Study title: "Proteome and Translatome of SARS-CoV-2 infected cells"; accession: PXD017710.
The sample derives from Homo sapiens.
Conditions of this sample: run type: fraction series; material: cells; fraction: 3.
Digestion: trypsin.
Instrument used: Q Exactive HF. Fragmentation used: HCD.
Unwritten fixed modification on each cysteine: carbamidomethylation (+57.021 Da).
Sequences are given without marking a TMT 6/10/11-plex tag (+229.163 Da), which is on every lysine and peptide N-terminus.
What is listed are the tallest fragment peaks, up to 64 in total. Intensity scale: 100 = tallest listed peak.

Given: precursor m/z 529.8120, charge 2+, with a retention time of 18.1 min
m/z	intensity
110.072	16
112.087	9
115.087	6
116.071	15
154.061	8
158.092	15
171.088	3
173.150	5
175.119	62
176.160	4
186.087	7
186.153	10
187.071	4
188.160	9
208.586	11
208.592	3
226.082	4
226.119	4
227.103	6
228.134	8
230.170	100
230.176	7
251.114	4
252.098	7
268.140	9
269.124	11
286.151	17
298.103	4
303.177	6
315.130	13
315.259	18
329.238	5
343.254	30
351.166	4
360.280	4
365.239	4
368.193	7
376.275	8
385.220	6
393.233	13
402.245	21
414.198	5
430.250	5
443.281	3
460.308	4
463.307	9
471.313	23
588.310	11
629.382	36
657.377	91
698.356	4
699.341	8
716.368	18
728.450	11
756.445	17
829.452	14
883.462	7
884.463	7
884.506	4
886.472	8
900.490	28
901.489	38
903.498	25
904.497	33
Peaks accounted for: y1 (175.119) | y2 (303.177) | y3 (402.245) | y5 (588.310) | y6 (716.368) | b1 (343.254) | b2 (471.313) | b4 (657.377) | b5 (756.445) | b6 (884.506) | y1-17 (158.092) | y2-17 (286.151) | y3-17 (385.220) | y6-18 (698.356) | y6-17 (699.341) | a1 (315.259) | a4 (629.382) | a5 (728.450) | internal-QGE (315.130) | internal-QGEV (414.198) | R-17 immonium (112.087) | cleaved tag (230.170)
Putative peptide: LQGEVQR (98%)
Modified residues: only the fixed ones
Molecular formula: C42[13C]4H80N13[15N]O14
Monoisotopic mass: 1057.6083 Da
Mass error: +1.1 ppm
Share of listed intensity explained: 57%
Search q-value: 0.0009
Source protein: Vesicle-associated membrane protein-associated protein B/C (VAPB, O95292)
Order not shown by the fragments: G3-E4